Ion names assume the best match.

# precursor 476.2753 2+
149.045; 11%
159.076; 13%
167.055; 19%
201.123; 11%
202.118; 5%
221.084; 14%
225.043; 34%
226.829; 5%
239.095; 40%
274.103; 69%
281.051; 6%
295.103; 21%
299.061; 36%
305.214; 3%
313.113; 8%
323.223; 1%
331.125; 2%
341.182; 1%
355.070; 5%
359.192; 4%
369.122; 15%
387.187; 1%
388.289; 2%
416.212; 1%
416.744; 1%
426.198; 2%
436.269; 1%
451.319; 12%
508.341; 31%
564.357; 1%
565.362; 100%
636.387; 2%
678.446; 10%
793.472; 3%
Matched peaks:
451.319 y1 +K(+304.21)
508.341 y2 +G
565.362 y3 +G
678.446 y4 +L
793.472 y5 +D
159.076 b2 +TG
274.103 b3 +D
387.187 b4 +L
416.744 y6-H2O^2
426.198 b5-H2O
359.192 a4
305.214 intact tag
Peptide matches:
1. TGDLGGK(+304.21) - confident, 99%
Chemical formula: C34[13C]7H71N9[15N]2O14
Calculated mass: 950.5358 Da
Intensity explained: 51%
Cleavages seen: 5 of 6
Taxon: Bdellovibrio bacteriovorus
Observed mass: 950.536 Da
Order not shown by the fragments: T1-G2

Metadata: Protease for the digest: trypsin. The data come from Orbitrap Fusion Lumos.